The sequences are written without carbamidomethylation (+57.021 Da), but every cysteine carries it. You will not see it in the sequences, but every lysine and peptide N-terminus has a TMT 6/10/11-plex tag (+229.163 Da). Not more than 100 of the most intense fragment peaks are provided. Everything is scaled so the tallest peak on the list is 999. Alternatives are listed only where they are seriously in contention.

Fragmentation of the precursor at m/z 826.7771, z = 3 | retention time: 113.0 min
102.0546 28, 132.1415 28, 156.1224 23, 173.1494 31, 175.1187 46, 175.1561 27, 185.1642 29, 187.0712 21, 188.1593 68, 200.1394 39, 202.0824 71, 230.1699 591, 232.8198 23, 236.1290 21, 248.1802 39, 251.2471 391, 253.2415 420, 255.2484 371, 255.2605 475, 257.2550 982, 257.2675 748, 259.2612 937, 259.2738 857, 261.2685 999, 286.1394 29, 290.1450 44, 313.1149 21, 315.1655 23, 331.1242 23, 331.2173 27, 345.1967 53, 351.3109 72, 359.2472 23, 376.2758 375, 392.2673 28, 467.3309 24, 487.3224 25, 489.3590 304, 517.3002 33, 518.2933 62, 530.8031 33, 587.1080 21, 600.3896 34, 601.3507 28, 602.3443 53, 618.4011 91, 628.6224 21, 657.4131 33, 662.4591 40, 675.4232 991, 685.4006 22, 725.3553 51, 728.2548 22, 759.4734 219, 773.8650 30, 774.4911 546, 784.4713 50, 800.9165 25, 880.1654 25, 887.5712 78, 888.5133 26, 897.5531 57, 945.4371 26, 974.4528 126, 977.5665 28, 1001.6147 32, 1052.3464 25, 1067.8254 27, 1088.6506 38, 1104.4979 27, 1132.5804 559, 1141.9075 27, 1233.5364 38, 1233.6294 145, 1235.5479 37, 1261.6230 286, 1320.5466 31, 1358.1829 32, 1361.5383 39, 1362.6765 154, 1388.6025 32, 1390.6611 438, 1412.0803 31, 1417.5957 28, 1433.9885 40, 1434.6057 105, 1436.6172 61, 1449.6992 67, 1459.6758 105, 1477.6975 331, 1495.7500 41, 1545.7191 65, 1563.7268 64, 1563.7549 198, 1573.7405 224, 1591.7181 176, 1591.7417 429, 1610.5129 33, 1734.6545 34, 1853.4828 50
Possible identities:
1) GKDEEDEESNIVGELK [almost certain]
PTMs: only the fixed ones; Chemical formula: C97[13C]12H179N22[15N]3O39; Theoretical neutral mass: 2477.3106 Da; Mass error: -0.4 ppm; Protein match: C2 domain-containing protein (MGAL_10B067015, A0A8B6FZ76); Species: Mytilus galloprovincialis; Observed mass: 2477.309 Da; Order not fixed by the main ion series: G1-D3, E5-D6
Ion assignments: Imm-E at 102.0546, whole tag at 230.1699, internal-VGE at 286.1394, internal-ESN-H2O at 313.1149, internal-SNI at 315.1655, internal-ESN at 331.1242, y1-NH3 at 359.2472, y1 at 376.2758, y2 at 489.3590, y3-H2O at 600.3896, y3 at 618.4011, y4-H2O at 657.4131, y4 at 675.4232, b3 at 759.4734, y5 at 774.4911, y6 at 887.5712, b4 at 888.5133, y7 at 1001.6147, y8 at 1088.6506, b6 at 1132.5804, a7 at 1233.6294, b7 at 1261.6230, a8 at 1362.6765, b8 at 1390.6611, a9 at 1449.6992, b9-H2O at 1459.6758, b9 at 1477.6975, a10 at 1563.7549, b10-H2O at 1573.7405, b10 at 1591.7417

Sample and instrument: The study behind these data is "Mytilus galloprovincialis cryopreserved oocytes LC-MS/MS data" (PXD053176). The sample originates from Mytilus galloprovincialis. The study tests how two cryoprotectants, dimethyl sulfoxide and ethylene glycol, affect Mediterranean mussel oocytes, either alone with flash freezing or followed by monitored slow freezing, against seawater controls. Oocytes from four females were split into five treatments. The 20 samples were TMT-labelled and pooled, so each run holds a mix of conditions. Conditions of this sample: material: oocytes; multiplexed conditions: seawater control, DMSO 1.5 M, ethylene glycol 1.5 M, each cryoprotectant with flash freezing or monitored slow freezing; fraction: 3. The digesting enzyme was trypsin. The instrument was LTQ Orbitrap Elite.